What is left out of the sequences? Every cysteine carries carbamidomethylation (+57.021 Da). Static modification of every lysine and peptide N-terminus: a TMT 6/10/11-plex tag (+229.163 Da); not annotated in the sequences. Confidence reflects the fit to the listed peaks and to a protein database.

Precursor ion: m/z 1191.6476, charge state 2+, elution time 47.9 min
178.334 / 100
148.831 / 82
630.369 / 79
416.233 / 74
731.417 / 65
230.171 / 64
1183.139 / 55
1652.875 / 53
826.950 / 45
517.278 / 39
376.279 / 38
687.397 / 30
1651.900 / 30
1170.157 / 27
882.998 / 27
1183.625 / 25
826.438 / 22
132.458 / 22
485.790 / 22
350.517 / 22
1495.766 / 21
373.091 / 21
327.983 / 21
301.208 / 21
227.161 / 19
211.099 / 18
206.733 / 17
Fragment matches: 630.369 [b4], 416.233 [b2], 731.417 [b5], 230.171 [cleaved tag], 1183.139 [precursor-NH3++], 517.278 [b3], 376.279 [y1], 1651.900 [y9], 826.438 [y9++], 301.208 [b1]
Putative peptide: ADTLTPEECQQFKK (confidence 90%)
PTMs: only the fixed ones | Molecular formula: C96[13C]12H175N22[15N]3O32S | Calculated mass: 2381.2869 Da | Error: -2.6 ppm | Matched intensity: 46% | Protein match: Septin-7 (SEPTIN7, Q16181) | Stretches of unproven order: P6-K13

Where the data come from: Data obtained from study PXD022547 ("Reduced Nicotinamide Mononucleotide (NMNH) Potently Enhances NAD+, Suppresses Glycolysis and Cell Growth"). The sample originates from Homo sapiens. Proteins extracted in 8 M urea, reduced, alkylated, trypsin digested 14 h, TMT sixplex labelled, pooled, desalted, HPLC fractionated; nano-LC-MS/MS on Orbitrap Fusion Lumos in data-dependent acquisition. Conditions of this sample: material: cultured cells. Enzyme: trypsin. Fragmentation was carried out by HCD, with Orbitrap Fusion Lumos as the instrument.